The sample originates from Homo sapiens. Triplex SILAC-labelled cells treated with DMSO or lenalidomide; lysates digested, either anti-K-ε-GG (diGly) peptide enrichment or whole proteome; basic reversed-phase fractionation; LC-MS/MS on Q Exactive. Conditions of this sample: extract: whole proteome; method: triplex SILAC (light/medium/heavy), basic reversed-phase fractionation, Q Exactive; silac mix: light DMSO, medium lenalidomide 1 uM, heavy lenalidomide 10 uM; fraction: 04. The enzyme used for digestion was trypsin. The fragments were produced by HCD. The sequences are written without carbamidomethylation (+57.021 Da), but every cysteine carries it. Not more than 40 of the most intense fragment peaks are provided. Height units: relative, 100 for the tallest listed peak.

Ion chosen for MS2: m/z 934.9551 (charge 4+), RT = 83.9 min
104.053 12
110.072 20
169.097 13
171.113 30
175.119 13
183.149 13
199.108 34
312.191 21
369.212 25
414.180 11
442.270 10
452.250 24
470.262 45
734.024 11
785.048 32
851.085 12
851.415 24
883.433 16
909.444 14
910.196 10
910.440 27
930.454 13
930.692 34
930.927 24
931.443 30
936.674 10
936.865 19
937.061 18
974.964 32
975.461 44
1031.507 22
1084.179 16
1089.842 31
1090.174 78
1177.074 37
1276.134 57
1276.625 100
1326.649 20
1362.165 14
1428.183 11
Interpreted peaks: y1+ +R (175.119) | y7+ (1031.507) | y14++ (909.444) | y15++ +M (974.964) | y19++ (1177.074) | y19+++ (785.048) | y21++ +PT (1276.134) | y21+++ (851.085) | y22++ +T (1326.649) | y23++ +A (1362.165) | y28+++ (1089.842) | b2+ +TP (199.108) | b3+ +I (312.191) | b4+ +G (369.212) | b5+ +T (470.262) | b9+ (883.433) | b5-H2O+ (452.250) | a2+ (171.113) | a5+ (442.270) | prec-H2O++++ (930.454) | prec-NH3++++ (930.692) | int. PA (169.097) | int. PAMN (414.180) | imm M (104.053) | imm H (110.072) | y21+++ isotope (851.415) | y15++ isotope (975.461) | y28+++ isotope (1090.174) | y21++ isotope (1276.625)
Peptide: TPIGTPAMNMATPTPGHIMSMTPEQLQAWRWER (highly likely)
Modifications: none | Chemical formula: C163H254N46O47S4 | Intensity explained: 82% | Backbone bonds with an ion: 13 of 32 | From protein: Splicing factor 3B subunit 1 (SF3B1, O75533) | Protein positions: 358-390 | Species: Homo sapiens | Observed mass: 3735.791 Da